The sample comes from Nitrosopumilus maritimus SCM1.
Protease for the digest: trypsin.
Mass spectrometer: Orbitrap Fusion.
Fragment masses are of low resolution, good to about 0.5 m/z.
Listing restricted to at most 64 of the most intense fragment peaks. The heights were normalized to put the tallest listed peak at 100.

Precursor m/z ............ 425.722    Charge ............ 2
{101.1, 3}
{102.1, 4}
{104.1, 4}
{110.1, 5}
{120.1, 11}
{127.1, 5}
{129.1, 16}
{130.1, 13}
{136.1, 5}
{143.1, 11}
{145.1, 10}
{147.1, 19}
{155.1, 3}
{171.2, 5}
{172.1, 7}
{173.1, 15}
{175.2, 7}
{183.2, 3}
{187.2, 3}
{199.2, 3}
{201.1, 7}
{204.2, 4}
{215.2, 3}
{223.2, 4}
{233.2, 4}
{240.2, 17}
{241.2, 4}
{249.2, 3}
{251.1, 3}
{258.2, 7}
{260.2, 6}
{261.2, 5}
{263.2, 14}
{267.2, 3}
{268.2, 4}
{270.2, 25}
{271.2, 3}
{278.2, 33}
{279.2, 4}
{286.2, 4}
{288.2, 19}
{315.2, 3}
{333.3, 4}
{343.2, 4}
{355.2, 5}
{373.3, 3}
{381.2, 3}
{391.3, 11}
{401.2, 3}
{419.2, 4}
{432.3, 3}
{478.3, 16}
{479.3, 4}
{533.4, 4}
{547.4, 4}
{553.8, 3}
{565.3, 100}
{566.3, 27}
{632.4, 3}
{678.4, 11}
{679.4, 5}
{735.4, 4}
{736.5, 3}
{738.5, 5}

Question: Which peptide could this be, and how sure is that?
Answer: DGISSLMK 99%

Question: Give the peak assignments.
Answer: y1 147.1; y2 278.2; y3 391.3; y4 478.3; y5 565.3; y6 678.4; y7 735.4; b2 173.1; b3 286.2; y1-H2O 129.1; y2-H2O 260.2; y5-H2O 547.4; b2-H2O 155.1; b3-H2O 268.2; b4-H2O 355.2; a2 145.1; a3 258.2; a5 432.3; imm M 104.1; y4+i 479.3; y5+i 566.3; y6+i 679.4

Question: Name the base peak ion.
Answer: m/z 565.3: y5, the last 5 residues (SSLMK), charge 1+.

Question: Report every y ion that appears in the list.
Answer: y1, y2, y3, y4, y5, y6 and y7.

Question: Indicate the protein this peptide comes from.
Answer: NAD-dependent epimerase/dehydratase (Nmar_0168, A9A1U3), residues 296 to 303.

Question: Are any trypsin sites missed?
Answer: It has none.